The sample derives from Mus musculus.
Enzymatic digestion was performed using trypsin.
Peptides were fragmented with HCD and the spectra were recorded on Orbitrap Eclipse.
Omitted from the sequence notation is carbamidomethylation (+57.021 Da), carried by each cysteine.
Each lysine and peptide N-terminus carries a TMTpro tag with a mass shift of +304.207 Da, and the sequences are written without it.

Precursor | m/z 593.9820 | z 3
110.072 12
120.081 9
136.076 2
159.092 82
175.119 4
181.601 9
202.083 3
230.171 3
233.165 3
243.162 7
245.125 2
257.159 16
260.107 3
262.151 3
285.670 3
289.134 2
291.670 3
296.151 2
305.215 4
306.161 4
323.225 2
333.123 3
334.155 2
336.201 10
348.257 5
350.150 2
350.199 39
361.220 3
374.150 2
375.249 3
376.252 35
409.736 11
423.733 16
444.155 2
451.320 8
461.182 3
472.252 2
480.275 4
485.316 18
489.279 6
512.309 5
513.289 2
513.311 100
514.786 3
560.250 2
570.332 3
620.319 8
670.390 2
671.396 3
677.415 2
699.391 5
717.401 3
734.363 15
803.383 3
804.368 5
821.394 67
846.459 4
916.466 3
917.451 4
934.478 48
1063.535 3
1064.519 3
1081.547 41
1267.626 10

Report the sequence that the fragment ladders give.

Since the precursor at m/z 593.9820 has charge 3+, its neutral mass is 1778.924 Da.

The y-ion series, read from the C-terminus, with a start of 19.018 (water plus a proton):
y1 175.119: +156.101 = R
y2 262.151: +87.032 = S
y3 361.220: +99.069 = V
y4 489.279: +128.059 = Q
y5 620.319: +131.040 = M
y6 734.363: +114.044 = N
y7 821.394: +87.031 = S
y8 934.478: +113.084 = L/I
y9 1081.547: +147.069 = F
y10 1267.626: +186.079 = W
End of the y ladder to MH+: 512.31 = possibly A + H, after taking off the terminal +304.21 (order not shown)

b series, N-terminal residue first, counted from a proton (1.007):
b1 376.252: +375.245 = A with the terminal +304.21
b2 513.311: +137.059 = H
b3 699.391: +186.080 = W
b4 846.459: +147.068 = F

The spectrum matches AHWFISNMQVSR, whose calculated mass is 1778.921 Da. The masses do not tell L from I, so that choice is not read from the ladders.

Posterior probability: 99%
Peak labels: 513.31 b2, 159.09 imm(W), 821.39 y7, 934.48 y8, 1081.55 y9, 350.20 b3++, 376.25 b1, 485.32 a2, 423.73 b4++, 257.16 b2++, 734.36 y6, 110.07 imm(H), 1267.63 y10, 120.08 imm(F), 620.32 y5, 489.28 y4, 348.26 a1, 699.39 b3, 804.37 y7-NH3, 175.12 y1, 480.28 b5++, 305.22 cleaved tag, 917.45 y8-NH3, 846.46 b4, 306.16 internal-WF-CO, 803.38 y7-H2O, 514.79 b6-H2O++, 1064.52 y9-NH3, 916.47 y8-H2O, 202.08 internal-SN, 361.22 y3, 260.11 internal-MQ, 461.18 internal-SNMQ, 671.40 a3, 333.12 internal-SNM, 262.15 y2, 1063.54 y9-H2O, 472.25 y4-NH3, 245.13 y2-NH3, 374.15 internal-NMQ, 334.16 internal-WF